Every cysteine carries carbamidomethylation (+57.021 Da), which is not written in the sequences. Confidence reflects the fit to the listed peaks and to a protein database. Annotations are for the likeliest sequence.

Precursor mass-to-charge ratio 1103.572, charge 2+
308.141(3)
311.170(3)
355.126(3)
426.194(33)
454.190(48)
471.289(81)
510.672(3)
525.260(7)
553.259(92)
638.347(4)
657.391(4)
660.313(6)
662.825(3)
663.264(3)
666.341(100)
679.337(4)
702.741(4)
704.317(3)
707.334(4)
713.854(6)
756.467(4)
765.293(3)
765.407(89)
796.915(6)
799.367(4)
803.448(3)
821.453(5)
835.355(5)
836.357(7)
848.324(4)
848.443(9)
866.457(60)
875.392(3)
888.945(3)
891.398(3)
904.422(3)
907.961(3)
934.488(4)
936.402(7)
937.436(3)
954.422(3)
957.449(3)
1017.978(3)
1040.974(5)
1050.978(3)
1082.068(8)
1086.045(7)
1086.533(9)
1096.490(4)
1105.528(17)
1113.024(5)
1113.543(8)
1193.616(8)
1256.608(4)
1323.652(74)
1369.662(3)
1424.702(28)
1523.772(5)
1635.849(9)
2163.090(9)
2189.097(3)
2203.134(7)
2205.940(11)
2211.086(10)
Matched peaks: internal VPGG 311.170, b4-NH3 355.126, b5-NH3 454.190, y5 471.289, b6-NH3 553.259, y7 657.391, b7-NH3 666.341, b8-NH3 765.407, b9-NH3 866.457, y9 934.488, y12 1323.652, b13-NH3 1369.662, y13 1424.702, y14 1523.772
Call: QADGVVIVTPEYNYSVPGGLK
Certainty: 90%
Molecular formula: C100H156N24O32
Bond coverage: 6 of 20
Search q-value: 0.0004
Source protein: Quinone reductase (chrR, P0AGE7)

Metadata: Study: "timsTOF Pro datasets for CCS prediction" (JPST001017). Species of origin: Escherichia coli. The proteins had been digested by trypsin. Recorded on timsTOF Pro.